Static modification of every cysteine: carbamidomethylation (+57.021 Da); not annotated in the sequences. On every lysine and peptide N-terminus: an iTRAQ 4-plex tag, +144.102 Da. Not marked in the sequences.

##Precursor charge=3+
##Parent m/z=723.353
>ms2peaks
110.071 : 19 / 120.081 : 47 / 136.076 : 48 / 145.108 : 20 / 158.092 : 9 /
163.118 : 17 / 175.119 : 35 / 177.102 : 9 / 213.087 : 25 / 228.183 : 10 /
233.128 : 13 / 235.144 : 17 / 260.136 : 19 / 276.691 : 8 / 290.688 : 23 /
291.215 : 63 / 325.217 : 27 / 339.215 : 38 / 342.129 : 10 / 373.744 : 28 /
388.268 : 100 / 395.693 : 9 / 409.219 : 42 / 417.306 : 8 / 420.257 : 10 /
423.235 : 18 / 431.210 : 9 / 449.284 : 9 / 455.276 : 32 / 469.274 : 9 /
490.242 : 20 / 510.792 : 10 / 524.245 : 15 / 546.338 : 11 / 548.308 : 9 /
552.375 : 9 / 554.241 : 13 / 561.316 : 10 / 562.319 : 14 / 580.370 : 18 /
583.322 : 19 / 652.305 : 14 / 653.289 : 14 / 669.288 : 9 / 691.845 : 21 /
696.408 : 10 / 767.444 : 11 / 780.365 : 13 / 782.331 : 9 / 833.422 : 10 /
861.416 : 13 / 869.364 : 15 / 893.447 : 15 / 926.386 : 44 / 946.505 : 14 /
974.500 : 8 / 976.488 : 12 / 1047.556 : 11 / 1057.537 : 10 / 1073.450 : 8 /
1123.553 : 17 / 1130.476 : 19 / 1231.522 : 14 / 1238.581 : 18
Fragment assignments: 175.12 is y1 +R; 409.22 is y3 +SF; 524.25 is y4 +D; 653.29 is y5 +E; 782.33 is y6 +E; 869.36 is y7 +S; 926.39 is y8 +G; 1073.45 is y9 +F; 1130.48 is y10 +G; 1231.52 is y11 +T; 417.31 is b1 +K; 580.37 is b2 +Y; 290.69 is b2²⁺; 339.22 is b3²⁺ +P; 469.27 is b5²⁺ +PY; 548.31 is b7²⁺ +TG; 158.09 is y1-NH3; 510.79 is b6-H2O²⁺; 552.38 is a2; 120.08 is F immonium; 136.08 is Y immonium; 145.11 is cleaved tag
Proposed sequence: KYPPYTGFGSEEDSFR [firm, 99%]
Modified residues: only the fixed ones; Chemical formula: C94[13C]6H142N22[15N]2O30; Calculated monoisotopic mass: 2167.0466 Da; Explained intensity: 38%; Bond coverage: 13 of 15; Protein match: EF-hand domain-containing family member C2 (Efhc2, Q9D485); Position in protein: 389-404; Protein's organism: Mus musculus; Precursor neutral mass: 2167.037 Da; Residues the ladder does not order: P4-Y5, S14-F15

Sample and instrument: Sample source (organism): Mus musculus. Recorded for this sample: material: sperm; itraq mix: Cmtm4 knockout and wild type. Digestion protease: trypsin. Spectra were acquired on Q Exactive.